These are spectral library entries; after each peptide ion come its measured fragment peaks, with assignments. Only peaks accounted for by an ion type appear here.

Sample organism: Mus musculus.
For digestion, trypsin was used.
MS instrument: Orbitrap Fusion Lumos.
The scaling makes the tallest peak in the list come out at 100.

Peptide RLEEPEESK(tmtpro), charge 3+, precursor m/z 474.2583
112.09	3 immonium R-NH3
199.11	7 EP-CO internal
209.09	2 EP-H2O internal
226.16	2 y1++
227.10	9 EP internal
242.20	2 a2
253.17	4 b2-NH3
269.68	3 y2++
270.19	8 b2
305.21	18 tag ion
371.24	9 a3
381.22	6 b3-H2O
382.21	7 b3-NH3
399.23	35 b3
451.32	51 y1
500.28	45 a4
510.27	7 b4-H2O
511.25	7 b4-NH3
520.34	2 y2-H2O
528.28	100 b4
538.35	35 y2
608.30	1 b5-NH3
625.33	6 b5
649.38	6 y3-H2O
667.39	12 y3
726.38	37 a6
736.36	2 b6-H2O
737.35	2 b6-NH3
754.37	34 b6
778.43	3 y4-H2O
796.44	2 y4
855.42	8 a7
883.41	5 b7
Confidence: firm, 99%

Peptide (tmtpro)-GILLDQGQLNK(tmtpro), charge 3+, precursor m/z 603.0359
299.17	5 GQL internal
301.11	6 DQG internal
305.21	36 tag ion
362.24	19 b1
447.32	12 a2
451.32	76 y1
475.32	58 b2
560.41	6 a3
565.36	53 y2
588.40	100 b3
678.45	23 y3
701.49	35 b4
816.51	35 b5
846.50	10 y5-NH3
863.52	4 y5
944.57	4 b6
1001.59	11 b7
Confidence: firm, 99%

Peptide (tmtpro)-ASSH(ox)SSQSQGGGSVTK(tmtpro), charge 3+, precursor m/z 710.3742
110.07	6 immonium H
145.06	3 GS internal
147.08	4 SS-CO internal
157.06	3 SS-H2O internal
175.07	4 SS internal
186.09	3 QG internal
198.09	12 SQ-H2O internal
216.10	9 SQ internal
241.09	8 SH(ox) internal
305.21	23 tag ion
328.12	8 SSH(ox) internal
343.18	6 b4-H2O++
348.26	6 a1
352.19	9 b4++
376.25	40 b1
395.70	19 b5++
430.22	10 b6-H2O++
451.32	59 y1
463.28	27 b2
494.24	10 b7-H2O++
532.30	5 b3-H2O
534.36	4 y2-H2O
537.76	6 b8-H2O++
550.31	19 b3
552.37	100 y2
639.30	3 b10++
651.43	23 y3
675.37	4 a4
685.36	3 b4-H2O
703.37	38 b4
738.47	18 y4
762.40	12 a5
772.39	20 b5-H2O
790.40	31 b5
795.49	13 y5
849.44	15 a6
852.51	17 y6
859.42	17 b6-H2O
877.43	27 b6
891.52	5 y7-H2O
909.53	37 y7
977.49	8 a7
987.48	7 b7-H2O
1005.49	31 b7
1037.59	3 y8
1064.53	4 a8
1074.51	9 b8-H2O
1092.52	6 b8
1124.62	3 y9
Confidence: good, 90%